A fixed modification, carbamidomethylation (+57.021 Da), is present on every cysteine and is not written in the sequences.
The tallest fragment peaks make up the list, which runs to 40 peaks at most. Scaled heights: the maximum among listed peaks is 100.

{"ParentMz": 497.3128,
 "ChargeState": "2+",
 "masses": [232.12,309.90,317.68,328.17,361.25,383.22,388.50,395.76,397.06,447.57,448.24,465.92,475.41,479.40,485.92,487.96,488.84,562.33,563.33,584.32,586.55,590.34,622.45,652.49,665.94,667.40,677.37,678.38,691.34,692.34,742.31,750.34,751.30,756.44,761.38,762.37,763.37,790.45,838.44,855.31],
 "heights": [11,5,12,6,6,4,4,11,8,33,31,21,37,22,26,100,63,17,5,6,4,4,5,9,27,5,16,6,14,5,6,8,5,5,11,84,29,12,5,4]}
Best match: VK(+4)AEGPGLSK(+4) (very strong)
Modifications: a SILAC label on K2 and a SILAC label on K10
Calculated monoisotopic mass: 992.6106 Da
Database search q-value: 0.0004
Protein: Filamin-B (FLNB, O75369)
Residues: 848-857
Stretches of unproven order: G5-L8, S9-K10
Peak annotations:
487.96: precursor-H2O^2
762.37: y8
447.57: y9^2
763.37: y8+i
562.33: y6
691.34: y7
232.12: b2
563.33: y6+i
756.44: b8
692.34: y7+i

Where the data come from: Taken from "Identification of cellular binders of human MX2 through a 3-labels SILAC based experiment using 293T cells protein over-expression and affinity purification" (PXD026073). In terms of species, the sample is from Homo sapiens. Protease: trypsin. Measurements were performed with LTQ Orbitrap Velos as the instrument. MS2 resolution: low (0.5 m/z tolerance).